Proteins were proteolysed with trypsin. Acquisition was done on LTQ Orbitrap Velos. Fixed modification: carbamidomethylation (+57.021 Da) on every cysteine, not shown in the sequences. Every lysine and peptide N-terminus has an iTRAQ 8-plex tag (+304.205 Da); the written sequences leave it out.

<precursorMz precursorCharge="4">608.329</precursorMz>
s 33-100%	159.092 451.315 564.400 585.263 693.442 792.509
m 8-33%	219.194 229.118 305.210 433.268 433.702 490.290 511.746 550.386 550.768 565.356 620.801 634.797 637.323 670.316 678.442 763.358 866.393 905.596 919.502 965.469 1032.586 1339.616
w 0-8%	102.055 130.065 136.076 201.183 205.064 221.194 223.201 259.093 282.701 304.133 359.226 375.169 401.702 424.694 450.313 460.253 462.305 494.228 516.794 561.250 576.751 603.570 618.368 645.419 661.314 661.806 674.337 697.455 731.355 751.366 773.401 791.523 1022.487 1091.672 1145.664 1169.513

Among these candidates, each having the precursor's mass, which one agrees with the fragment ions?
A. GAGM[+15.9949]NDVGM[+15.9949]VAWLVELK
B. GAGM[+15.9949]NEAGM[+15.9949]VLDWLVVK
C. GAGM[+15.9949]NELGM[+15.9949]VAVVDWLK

A
Match counts for b and y ions: 16 for A, 6 for B and 7 for C.

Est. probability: 0.99
Fragment ions:
451.315: y1
564.400: y2
282.701: y2^2
693.442: y3
792.509: y4
905.596: y5
1091.672: y6
433.268: b2
490.290: b3
637.323: b4
751.366: b5
866.393: b6
965.469: b7
1022.487: b8
1169.513: b9
1339.616: b11
205.064: GM[+15.9949] internal
229.118: VE internal
304.133: VGM[+15.9949] internal
375.169: GM[+15.9949]VA internal
102.055: immonium E
159.092: immonium W
305.210: intact tag